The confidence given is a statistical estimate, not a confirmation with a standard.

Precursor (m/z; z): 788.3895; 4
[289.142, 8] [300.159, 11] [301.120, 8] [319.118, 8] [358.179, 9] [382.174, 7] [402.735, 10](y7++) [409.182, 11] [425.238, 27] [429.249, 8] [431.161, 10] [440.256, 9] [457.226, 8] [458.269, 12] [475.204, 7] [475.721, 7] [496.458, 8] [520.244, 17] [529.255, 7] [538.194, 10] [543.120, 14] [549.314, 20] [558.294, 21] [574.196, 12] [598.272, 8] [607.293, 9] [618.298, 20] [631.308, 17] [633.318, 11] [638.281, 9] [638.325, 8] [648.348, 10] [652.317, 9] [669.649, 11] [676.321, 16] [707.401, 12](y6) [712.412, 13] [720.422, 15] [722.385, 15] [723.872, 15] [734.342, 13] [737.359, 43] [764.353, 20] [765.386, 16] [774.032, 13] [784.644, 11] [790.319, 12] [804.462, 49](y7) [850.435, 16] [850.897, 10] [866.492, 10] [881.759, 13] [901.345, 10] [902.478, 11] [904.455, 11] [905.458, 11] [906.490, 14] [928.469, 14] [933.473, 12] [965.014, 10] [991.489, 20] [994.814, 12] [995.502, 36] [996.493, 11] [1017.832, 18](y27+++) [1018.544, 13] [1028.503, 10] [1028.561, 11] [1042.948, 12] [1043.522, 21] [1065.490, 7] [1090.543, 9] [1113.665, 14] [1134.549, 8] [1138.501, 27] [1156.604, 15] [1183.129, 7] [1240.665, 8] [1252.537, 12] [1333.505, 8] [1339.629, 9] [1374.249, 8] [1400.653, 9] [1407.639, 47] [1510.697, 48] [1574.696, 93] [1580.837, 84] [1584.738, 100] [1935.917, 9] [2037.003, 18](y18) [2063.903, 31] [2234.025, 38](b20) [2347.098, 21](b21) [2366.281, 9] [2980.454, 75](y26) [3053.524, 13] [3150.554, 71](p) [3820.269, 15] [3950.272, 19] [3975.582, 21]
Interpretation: VAAEDWKKGETFSC(+57.02)MVGHEALPLAFTQK
Reliability: probable, 90%
Calculated monoisotopic mass: 3149.5314 Da | Precursor mass error: -0.8 ppm | Intensity explained: 17%

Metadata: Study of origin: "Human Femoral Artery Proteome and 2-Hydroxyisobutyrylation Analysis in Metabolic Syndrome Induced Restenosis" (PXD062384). Sample: Homo sapiens. Proteins were digested with trypsin. The peptides were measured on timsTOF Pro. The peak lists were processed by MaxQuant, which moves fragments of known charge to their 1+ m/z.